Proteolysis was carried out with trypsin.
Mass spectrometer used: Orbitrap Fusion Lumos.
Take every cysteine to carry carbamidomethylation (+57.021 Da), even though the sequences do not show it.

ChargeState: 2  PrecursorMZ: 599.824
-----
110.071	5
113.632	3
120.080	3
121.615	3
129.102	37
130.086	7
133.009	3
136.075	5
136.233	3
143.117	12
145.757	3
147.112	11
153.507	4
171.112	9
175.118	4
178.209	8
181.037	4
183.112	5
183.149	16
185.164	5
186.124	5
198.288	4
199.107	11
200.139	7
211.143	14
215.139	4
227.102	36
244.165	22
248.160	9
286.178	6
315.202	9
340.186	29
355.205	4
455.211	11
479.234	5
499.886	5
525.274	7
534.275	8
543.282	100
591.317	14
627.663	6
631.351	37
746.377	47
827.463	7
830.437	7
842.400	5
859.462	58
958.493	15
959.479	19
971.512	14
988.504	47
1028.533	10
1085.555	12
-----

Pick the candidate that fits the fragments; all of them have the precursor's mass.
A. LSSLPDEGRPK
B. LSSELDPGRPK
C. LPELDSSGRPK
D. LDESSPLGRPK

Candidate C, LPELDSSGRPK. The matched b and y ions number 4 for A, 4 for B, 10 for C and 4 for D.

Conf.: 0.99
Fragment assignments: 147.112 y_1; 244.165 y_2; 631.351 y_6; 746.377 y_7; 859.462 y_8; 988.504 y_9; 1085.555 y_10; 543.282 y_10^2+; 211.143 b_2; 340.186 b_3; 129.102 y_1-H2O; 130.086 y_1-NH3; 534.275 y_10-H2O^2+; 183.149 a_2; 199.107 internal-PE-CO; 227.102 internal-PE; 455.211 internal-PELD